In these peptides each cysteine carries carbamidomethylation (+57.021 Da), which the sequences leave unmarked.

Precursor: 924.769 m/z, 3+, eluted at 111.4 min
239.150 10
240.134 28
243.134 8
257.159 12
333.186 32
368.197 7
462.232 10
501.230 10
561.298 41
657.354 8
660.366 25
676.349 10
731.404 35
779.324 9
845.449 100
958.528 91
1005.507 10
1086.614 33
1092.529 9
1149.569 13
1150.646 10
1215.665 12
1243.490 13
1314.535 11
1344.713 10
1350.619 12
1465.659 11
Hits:
  KQEDFM[Oxidation]TTMDANEEKINAVVETGR - about even, 50%
  KQEDFMTTM[Oxidation]DANEEKINAVVETGR - about even, 45%
Localization is not certain.
Protein match: Spectrin beta chain, non-erythrocytic 1 (Sptbn1, Q62261); Protein positions: 1210-1233; Measured neutral mass: 2771.285 Da
Fragment matches (first sequence): b2-H2O+ at 239.150 | b2-NH3+ at 240.134 | b2+ at 257.159 | y3+ at 333.186 | b3-H2O+ at 368.197 | y4+ at 462.232 | b4+ at 501.230 | y5+ at 561.298 | y6+ at 660.366 | y7+ at 731.404 | b13++ at 779.324 | y8+ at 845.449 | y9+ at 958.528 | y10+ at 1086.614 | y11+ at 1215.665 | b10+ at 1243.490 | b11+ at 1314.535 | y12+ at 1344.713

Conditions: Organism(s): Mus musculus. The sample was digested using trypsin. Source instrument: Q Exactive Plus.